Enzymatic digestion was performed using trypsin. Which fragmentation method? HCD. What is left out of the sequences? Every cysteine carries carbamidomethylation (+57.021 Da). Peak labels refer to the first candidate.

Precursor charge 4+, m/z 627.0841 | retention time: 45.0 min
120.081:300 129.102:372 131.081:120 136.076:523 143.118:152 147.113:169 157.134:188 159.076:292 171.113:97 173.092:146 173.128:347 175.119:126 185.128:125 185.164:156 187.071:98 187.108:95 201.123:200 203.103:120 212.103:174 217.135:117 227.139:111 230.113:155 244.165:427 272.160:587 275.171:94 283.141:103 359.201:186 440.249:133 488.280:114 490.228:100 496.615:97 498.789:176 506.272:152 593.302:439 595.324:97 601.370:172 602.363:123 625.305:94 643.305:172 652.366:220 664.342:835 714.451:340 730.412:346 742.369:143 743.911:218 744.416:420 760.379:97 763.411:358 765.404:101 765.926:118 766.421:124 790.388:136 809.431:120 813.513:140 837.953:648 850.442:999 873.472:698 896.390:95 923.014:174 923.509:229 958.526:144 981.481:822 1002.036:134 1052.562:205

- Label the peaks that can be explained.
  y1 = 147.113, y3 = 275.171, y8 = 790.388, y13++ = 652.366, y15++ = 730.412, y16++ = 765.926, y17++ = 809.431, y18++ = 837.953, y19++ = 873.472, y20++ = 923.014, y21++ = 958.526, y22++ = 1002.036, y23++ = 1052.562, b3 = 230.113, b9 = 760.379, y1-H2O = 129.102, y2-NH3 = 187.108, b3-H2O = 212.103, b4-H2O = 283.141, b8-H2O = 643.305, b9-H2O = 742.369, int(TVA) = 272.160, y16++ iso1 = 766.421, y20++ iso1 = 923.509

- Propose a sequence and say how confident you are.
  GATATTSAVAGSAGVGSLKKGEETVAGK 99%

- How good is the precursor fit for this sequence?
  The deviation from the calculated m/z of 627.0843 is -0.4 ppm.